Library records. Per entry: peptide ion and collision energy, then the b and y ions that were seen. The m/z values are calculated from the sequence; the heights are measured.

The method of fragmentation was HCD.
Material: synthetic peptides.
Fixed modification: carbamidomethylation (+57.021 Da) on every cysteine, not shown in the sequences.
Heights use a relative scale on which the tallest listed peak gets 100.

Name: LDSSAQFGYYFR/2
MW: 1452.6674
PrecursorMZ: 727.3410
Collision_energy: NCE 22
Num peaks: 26
175.12 13 y1
229.12 40 b2
316.15 19 b3
322.19 23 y2
403.18 8 b4
474.22 22 b5
485.25 39 y3
490.73 5 y7 2+
526.25 5 y8 2+
569.77 3 y9 2+
602.28 27 b6
613.29 33 y10 2+
648.31 18 y4
670.80 5 y11 2+
705.34 100 y5
749.35 20 b7
806.37 4 b8
852.40 79 y6
969.43 6 b9
980.46 52 y7
1051.50 24 y8
1132.49 3 b10
1138.53 14 y9
1225.56 19 y10
1279.56 2 b11
1340.59 6 y11

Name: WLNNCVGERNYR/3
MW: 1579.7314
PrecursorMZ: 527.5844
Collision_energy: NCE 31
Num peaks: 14
175.12 6 y1
300.17 5 b2
304.67 1 y4 2+
338.18 1 y2
397.70 6 y6 2+
414.21 1 b3
447.23 3 y7 2+
452.23 2 y3
584.27 17 y9 2+
608.33 1 y4
641.29 100 y10 2+
697.83 71 y11 2+
703.82 2 b11 2+
737.37 1 y5

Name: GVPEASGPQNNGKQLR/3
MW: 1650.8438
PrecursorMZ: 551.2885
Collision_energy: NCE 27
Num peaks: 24
157.10 10 b2
175.12 4 y1
254.15 1 b3
288.20 2 y2
301.19 1 y5 2+
358.21 1 y6 2+
415.24 1 y7 2+
416.26 3 y3
454.23 2 b5
527.79 12 y9 2+
541.26 1 b6
544.36 1 y4
556.30 22 y10 2+
599.82 40 y11 2+
601.38 4 y5
635.34 100 y12 2+
699.86 46 y13 2+
715.42 4 y6
739.37 2 b15 2+
748.38 86 y14 2+
829.46 4 y7
1054.58 1 y9
1111.60 1 y10
1198.63 1 y11

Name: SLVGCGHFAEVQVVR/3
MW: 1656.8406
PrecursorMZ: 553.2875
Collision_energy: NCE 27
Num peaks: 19
175.12 2 y1
201.12 24 b2
274.19 1 y2
300.19 3 b3
357.21 1 b4
373.26 3 y3
501.31 5 y4
529.74 1 b10 2+
542.80 3 y9 2+
571.31 3 y10 2+
600.38 2 y5
651.32 7 y11 2+
679.84 65 y12 2+
729.37 100 y13 2+
785.91 2 y14 2+
800.46 6 y7
947.53 6 y8
1058.47 1 b10
1141.61 1 y10

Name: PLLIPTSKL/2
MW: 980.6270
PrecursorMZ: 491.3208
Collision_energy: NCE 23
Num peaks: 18
132.10 2 y1
211.14 53 b2
260.20 4 y2
273.17 1 y5 2+
324.23 57 b3
347.23 4 y3
425.77 4 b8 2+
437.31 40 b4
442.79 1 y8 2+
448.28 2 y4
534.36 1 b5
545.33 100 y5
635.41 3 b6
658.41 31 y6
722.44 6 b7
771.50 69 y7
850.54 3 b8
884.58 16 y8

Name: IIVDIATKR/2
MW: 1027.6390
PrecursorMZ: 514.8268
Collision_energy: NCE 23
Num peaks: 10
175.12 20 y1
227.18 49 b2
326.24 10 b3
401.74 51 y7 2+
441.27 12 b4
458.28 16 y8 2+
475.30 15 y4
588.38 10 y5
703.41 33 y6
802.48 100 y7

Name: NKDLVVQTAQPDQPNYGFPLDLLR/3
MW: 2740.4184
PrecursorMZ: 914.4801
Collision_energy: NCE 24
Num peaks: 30
175.12 8 y1
243.15 7 b2
288.20 9 y2
363.73 12 y6 2+
401.29 16 y3
471.26 6 b4
549.30 6 b10 2+
570.32 41 b5
652.85 78 y11 2+
655.34 9 b12 2+
669.39 39 b6
719.37 12 b13 2+
726.45 97 y6
797.45 24 b7
822.92 100 y14 2+
873.52 20 y7
886.95 29 y15 2+
898.50 10 b8
906.45 31 b16 2+
930.54 67 y8
969.54 25 b9
972.99 8 y17 2+
1037.02 12 y18 2+
1093.60 34 y9
1097.59 67 b10
1171.08 9 b21 2+
1207.65 13 y10
1304.70 73 y11
1437.73 29 b13
1644.84 18 y14

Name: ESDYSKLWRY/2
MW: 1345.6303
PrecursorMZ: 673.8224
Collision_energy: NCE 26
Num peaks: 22
182.08 4 y1
217.08 8 b2
332.11 39 b3
338.18 31 y2
383.22 6 y5 2+
426.74 13 y6 2+
495.17 9 b4
508.27 66 y7 2+
524.26 75 y3
565.79 62 y8 2+
582.20 12 b5
583.29 85 b9 2+
609.30 86 y9 2+
637.35 100 y4
710.30 6 b6
765.44 50 y5
823.38 17 b7
852.47 87 y6
1009.46 5 b8
1015.54 26 y7
1130.56 20 y8
1217.59 4 y9

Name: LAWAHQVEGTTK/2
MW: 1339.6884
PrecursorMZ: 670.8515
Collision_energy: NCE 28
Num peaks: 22
147.11 19 y1
185.13 9 b2
248.16 23 y2
371.21 34 b3
406.23 21 y4
442.24 19 b4
450.23 40 y8 2+
485.75 29 y9 2+
535.27 12 y5
578.79 100 y10 2+
579.30 78 b5
614.31 42 y11 2+
634.34 19 y6
707.36 18 b6
762.40 30 y7
806.43 11 b7
899.46 79 y8
935.47 13 b8
970.50 44 y9
992.49 8 b9
1093.54 5 b10
1156.57 17 y10

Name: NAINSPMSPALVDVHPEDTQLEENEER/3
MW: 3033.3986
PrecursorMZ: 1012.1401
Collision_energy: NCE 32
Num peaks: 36
175.12 19 y1
186.09 94 b2
299.17 95 b3
304.16 10 y2
403.17 6 y6 2+
413.21 11 b4
433.20 4 y3
500.25 17 b5
547.25 11 y4
597.30 15 b6
676.29 13 y5
744.83 9 y12 2+
805.33 12 y6
813.36 13 y13 2+
862.89 9 y14 2+
918.42 6 y7
920.40 12 y15 2+
969.94 7 y16 2+
1026.48 9 y17 2+
1046.47 5 y8
1062.00 2 y18 2+
1110.52 52 y19 2+
1147.52 28 y9
1154.04 29 y20 2+
1219.56 11 y21 2+
1262.55 11 y10
1268.09 54 y22 2+
1311.60 18 y23 2+
1368.62 20 y24 2+
1391.59 4 y11
1425.17 3 y25 2+
1488.64 100 y12
1625.70 31 y13
1724.77 15 y14
1839.80 12 y15
1938.87 5 y16

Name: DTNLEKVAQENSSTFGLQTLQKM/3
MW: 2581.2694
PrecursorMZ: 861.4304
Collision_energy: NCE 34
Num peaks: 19
150.06 15 y1
217.08 20 b2
278.15 100 y2
331.12 50 b3
406.21 22 y3
444.21 31 b4
519.30 19 y4
573.25 24 b5
620.34 41 y5
665.32 19 b12 2+
748.40 24 y6
800.41 43 b7
871.45 36 b8
918.51 59 y8
999.51 23 b9
1065.58 34 y9
1128.55 13 b10
1166.62 22 y10
1253.66 11 y11

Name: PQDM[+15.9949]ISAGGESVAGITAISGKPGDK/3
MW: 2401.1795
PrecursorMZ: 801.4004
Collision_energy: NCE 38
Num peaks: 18
147.11 30 y1
226.12 39 b2
319.16 9 y3
341.15 19 b3
416.21 100 y4
487.27 6 y10 2+
488.18 23 b4
544.31 7 y5
601.27 21 b5
688.36 37 y7
759.33 14 b7
816.36 9 b8
872.48 17 y9
973.53 30 y10
1002.42 13 b10
1089.45 11 b11
1143.64 11 y12
1214.67 12 y13

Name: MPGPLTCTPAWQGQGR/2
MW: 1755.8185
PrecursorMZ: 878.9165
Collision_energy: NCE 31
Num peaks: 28
175.12 6 y1
229.10 10 b2
232.14 7 y2
286.12 7 b3
360.20 2 y3
383.17 2 b4
417.22 15 y4
450.23 3 y8 2+
496.26 7 b5
500.75 1 y9 2+
545.28 15 y5
597.31 3 b6
631.29 1 y11 2+
731.36 13 y6
736.36 16 y13 2+
757.34 4 b7
764.87 10 y14 2+
802.40 6 y7
813.40 51 y15 2+
858.38 3 b8
899.45 100 y8
1000.50 33 y9
1026.47 2 b10
1160.53 42 y10
1261.57 43 y11
1374.66 6 y12
1471.71 6 y13
1528.73 18 y14

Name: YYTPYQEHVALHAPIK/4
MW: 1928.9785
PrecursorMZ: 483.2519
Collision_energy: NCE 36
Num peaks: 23
147.11 50 y1
260.20 15 y2
283.18 10 y5 2+
327.13 28 b2
339.72 2 y6 2+
357.25 100 y3
375.24 5 y7 2+
424.77 6 y8 2+
428.18 5 b3
428.29 48 y4
493.30 17 y9 2+
501.61 21 y13 3+
557.82 9 y10 2+
565.35 27 y5
621.85 9 y11 2+
678.43 18 y6
703.38 29 y12 2+
749.47 48 y7
751.91 22 y13 2+
848.54 25 y8
985.59 14 y9
1114.64 9 y10
1242.70 2 y11